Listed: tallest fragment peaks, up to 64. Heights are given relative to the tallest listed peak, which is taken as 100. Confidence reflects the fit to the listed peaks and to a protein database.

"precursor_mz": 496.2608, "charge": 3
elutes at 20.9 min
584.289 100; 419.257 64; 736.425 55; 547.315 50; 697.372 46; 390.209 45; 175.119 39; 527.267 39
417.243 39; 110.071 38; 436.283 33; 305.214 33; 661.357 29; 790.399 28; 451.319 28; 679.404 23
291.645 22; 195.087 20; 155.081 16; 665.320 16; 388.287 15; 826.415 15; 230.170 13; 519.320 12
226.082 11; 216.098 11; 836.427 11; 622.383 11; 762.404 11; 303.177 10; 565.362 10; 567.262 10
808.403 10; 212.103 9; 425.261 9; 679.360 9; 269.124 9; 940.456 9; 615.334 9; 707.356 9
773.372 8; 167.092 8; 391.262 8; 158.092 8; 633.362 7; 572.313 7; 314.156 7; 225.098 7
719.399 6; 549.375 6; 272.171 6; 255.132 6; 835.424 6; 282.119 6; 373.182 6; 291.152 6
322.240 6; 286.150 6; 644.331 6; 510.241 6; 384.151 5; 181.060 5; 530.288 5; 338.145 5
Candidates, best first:
1. (+304.21)-NQNELGHSQR, probability 99%
Chemical formula: C54[13C]7H100N20[15N]2O21; Share of listed intensity explained: 64%; Cleavages seen: 9 of 9; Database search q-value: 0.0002; From protein: Sideroflexin-2 (Sfxn2, Q925N2); Organism: Mus musculus; Observed mass: 1485.761 Da; Residues the ladder does not order: none
Annotated peaks:
immonium H	110.07
y1-NH3	158.09
internal GH-CO	167.09
y1	175.12
internal GH	195.09
internal SQ	216.10
internal HS	225.10
y4-H2O(2+)	255.13
internal GHS	282.12
y2-NH3	286.15
y2	303.18
whole tag	305.21
y8(3+)	314.16
y3-NH3	373.18
y3	390.21
a1	391.26
b1	419.26
y4-NH3	510.24
a2	519.32
y4	527.27
b2-NH3	530.29
b2	547.32
y5-NH3	567.26
y5	584.29
a3	633.36
b3-NH3	644.33
b3	661.36
y6-H2O	679.36
y6	697.37
a4	762.40
b4-NH3	773.37
b4	790.40
y7-H2O	808.40
y7	826.42
y8	940.46

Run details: Organism(s): Mus musculus. Sample details: material: chondrocytes; extract: total protein (unenriched); fraction: 02. Protein digestion was performed with trypsin. Acquired on Orbitrap Fusion Lumos.